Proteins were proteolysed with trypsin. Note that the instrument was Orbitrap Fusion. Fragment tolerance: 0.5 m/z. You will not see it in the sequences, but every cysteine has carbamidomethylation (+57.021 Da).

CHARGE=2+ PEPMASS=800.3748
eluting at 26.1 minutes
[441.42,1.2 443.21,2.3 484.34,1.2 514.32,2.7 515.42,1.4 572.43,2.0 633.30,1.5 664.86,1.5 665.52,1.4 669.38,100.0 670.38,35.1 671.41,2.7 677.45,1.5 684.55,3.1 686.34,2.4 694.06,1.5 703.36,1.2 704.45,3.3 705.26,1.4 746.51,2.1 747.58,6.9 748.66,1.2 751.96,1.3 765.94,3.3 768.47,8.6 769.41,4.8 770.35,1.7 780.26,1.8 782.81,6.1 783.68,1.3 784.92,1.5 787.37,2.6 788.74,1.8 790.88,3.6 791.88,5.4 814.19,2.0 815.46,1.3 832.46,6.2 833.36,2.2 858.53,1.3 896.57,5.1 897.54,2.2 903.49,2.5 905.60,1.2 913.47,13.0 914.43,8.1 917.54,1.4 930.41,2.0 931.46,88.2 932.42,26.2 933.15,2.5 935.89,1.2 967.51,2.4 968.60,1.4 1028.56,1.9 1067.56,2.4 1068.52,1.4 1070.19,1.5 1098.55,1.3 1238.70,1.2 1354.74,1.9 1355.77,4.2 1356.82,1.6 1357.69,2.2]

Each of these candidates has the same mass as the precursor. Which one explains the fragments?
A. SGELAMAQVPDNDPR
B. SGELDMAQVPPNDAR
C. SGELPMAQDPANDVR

Answer: B

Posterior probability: 0.99
Peak identities:
572.43 y5
669.38 y6
670.38 y6 isotope
686.34 b7-H2O
704.45 b7
705.26 b7 isotope
768.47 y7
769.41 y7 isotope
832.46 b8
833.36 b8 isotope
896.57 y8
897.54 y8 isotope
903.49 a9
913.47 b9-H2O
931.46 b9
932.42 b9 isotope
967.51 y9
968.60 y9 isotope